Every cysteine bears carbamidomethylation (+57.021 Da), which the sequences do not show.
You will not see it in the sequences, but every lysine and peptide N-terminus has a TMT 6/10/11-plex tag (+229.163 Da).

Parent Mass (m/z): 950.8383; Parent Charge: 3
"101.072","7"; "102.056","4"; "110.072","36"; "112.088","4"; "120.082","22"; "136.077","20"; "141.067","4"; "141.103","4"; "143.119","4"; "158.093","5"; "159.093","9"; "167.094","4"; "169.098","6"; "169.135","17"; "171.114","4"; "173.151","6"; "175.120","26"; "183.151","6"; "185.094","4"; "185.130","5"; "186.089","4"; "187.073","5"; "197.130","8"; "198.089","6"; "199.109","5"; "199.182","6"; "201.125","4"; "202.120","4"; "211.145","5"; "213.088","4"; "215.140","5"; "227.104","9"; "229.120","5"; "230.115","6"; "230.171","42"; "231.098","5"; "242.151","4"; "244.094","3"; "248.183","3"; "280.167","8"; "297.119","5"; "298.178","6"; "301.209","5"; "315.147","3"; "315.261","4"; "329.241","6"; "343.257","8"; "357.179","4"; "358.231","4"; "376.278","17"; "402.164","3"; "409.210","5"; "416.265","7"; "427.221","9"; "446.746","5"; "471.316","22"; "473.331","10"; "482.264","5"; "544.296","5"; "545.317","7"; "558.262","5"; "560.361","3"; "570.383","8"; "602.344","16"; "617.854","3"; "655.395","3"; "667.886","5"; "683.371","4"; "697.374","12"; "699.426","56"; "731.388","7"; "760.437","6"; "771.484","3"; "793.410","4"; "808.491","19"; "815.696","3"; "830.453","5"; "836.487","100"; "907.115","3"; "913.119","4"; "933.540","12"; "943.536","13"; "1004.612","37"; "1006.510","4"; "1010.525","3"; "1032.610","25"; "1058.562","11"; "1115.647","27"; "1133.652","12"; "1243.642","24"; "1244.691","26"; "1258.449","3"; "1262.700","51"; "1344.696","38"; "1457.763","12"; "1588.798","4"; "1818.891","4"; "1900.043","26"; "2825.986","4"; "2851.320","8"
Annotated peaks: 175.120 = y1; 416.265 = y3; 602.344 = y4; 731.388 = y5; 830.453 = y6; 943.536 = y7; 1058.562 = y8; 1243.642 = y10; 1344.696 = y11; 1457.763 = y12; 1588.798 = y13; 1818.891 = y15; 343.257 = b1; 471.316 = b2; 570.383 = b3; 699.426 = b4; 836.487 = b5; 933.540 = b6; 1032.610 = b7; 1133.652 = b8; 1262.700 = b9; 697.374 = b10^2; 158.093 = y1-17; 1115.647 = b8-18; 1244.691 = b9-18; 315.261 = a1; 808.491 = a5; 1004.612 = a7; 169.135 = PV-28 internal; 186.089 = GQ internal; 197.130 = PV internal; 201.125 = VT internal; 213.088 = TE-18 internal; 215.140 = IT internal; 229.120 = VE internal; 231.098 = TE internal; 242.151 = QL internal; 244.094 = QD internal; 280.167 = PVT-18 internal; 298.178 = PVT internal; 315.147 = WQ internal; 357.179 = QVE internal; 402.164 = TGQD internal; 427.221 = PVTE internal; 558.262 = PVTEM internal; 101.072 = imm. Q; 102.056 = imm. E; 110.072 = imm. H; 112.088 = imm. R-17; 159.093 = imm. W; 230.171 = intact tag
Best hit: LQVEHPVTEMITGQDLVEWQLR
Confidence in the match: near certain, 99%
Theoretical neutral mass: 2849.4949 Da
Mass error: -0.6 ppm
Share of listed intensity explained: 72%
Backbone bonds with an ion: 19 of 21
Order taken from the database: G13-Q14, Q20-L21

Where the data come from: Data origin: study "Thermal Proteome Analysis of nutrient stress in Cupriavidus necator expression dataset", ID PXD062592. The biological material was derived from Cupriavidus necator H16. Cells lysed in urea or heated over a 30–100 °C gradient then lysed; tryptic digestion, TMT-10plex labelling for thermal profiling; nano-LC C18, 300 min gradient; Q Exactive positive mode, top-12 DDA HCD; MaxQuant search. Experimental condition: strain: H16; material: cells. Proteins were cut into peptides with trypsin. Spectra were acquired on Q Exactive. Note that fragments of known charge are reported as if singly charged.